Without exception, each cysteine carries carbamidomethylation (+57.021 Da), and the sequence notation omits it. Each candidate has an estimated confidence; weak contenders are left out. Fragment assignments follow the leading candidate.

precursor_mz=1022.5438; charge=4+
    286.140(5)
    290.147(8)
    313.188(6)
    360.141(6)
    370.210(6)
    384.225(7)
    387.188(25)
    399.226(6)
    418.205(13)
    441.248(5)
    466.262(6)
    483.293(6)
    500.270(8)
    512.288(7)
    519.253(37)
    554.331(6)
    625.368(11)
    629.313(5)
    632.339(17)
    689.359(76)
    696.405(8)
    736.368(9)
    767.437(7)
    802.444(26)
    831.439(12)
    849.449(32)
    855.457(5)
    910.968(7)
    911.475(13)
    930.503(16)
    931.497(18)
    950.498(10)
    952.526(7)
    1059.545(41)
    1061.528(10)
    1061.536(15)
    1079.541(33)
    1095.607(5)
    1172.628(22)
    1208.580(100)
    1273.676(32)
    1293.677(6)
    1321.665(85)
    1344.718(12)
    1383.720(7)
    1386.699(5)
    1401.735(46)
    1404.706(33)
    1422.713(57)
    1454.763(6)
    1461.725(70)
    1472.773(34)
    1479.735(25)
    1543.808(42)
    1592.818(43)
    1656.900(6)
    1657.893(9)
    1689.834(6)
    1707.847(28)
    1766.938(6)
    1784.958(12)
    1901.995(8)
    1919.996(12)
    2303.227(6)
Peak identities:
mz,ion
290.147,y2 +DR
418.205,y3 +Q
519.253,y4 +T
632.339,y5 +L
689.359,y6 +G
802.444,y7 +L
930.503,y8 +Q
1059.545,y9 +E
1172.628,y10 +L
1273.676,y11 +T
1344.718,y12 +A
1401.735,y13 +G
1472.773,y14 +A
1543.808,y15 +A
1656.900,y16 +I
1784.958,y17 +Q
736.368,b6
849.449,b7 +I
950.498,b8 +T
1079.541,b9 +E
1208.580,b10 +E
1321.665,b11 +I
1422.713,b12 +T
1479.735,b13 +G
1592.818,b14 +I
1707.847,b15 +D
910.968,b16^2 +I
1919.996,b17 +V
2303.227,b21
1383.720,y13-H2O
1454.763,y14-H2O
1766.938,y17-H2O
831.439,b7-H2O
1061.528,b9-H2O
1404.706,b12-H2O
1461.725,b13-H2O
1689.834,b15-H2O
1901.995,b17-H2O
1293.677,a11
286.140,internal-GID
313.188,internal-AQI
360.141,internal-TEE
370.210,internal-QIQ
384.225,internal-AAQI
387.188,internal-TGID
399.226,internal-GIDI
441.248,internal-AQIQ
483.293,internal-QIQI
911.475,b16^2+i
1657.893,y16+i
Candidate: IQVEHT[+27.9949]ITEEITGIDIVAAQIQIAAGATLEQLGLTQDR (0.50) or [+27.9949]-IQVEHTITEEITGIDIVAAQIQIAAGATLEQLGLTQDR (0.15)

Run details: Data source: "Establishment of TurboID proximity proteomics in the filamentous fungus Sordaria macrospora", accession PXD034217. The sample analysed here came from Sordaria macrospora. Sample details: material: mycelium; medium: Sordaria Westergaard's medium with 50 nM biotin and 40 mg/L arginine; time: 4 days growth; treatment: biotin boost 10 µM, 30 min; extract: biotin affinity purification (Strep-Tactin). Protease used: trypsin. Spectra were acquired on Q Exactive HF. Processing: isotope clusters collapsed and converted to charge 1; other peaks left as measured.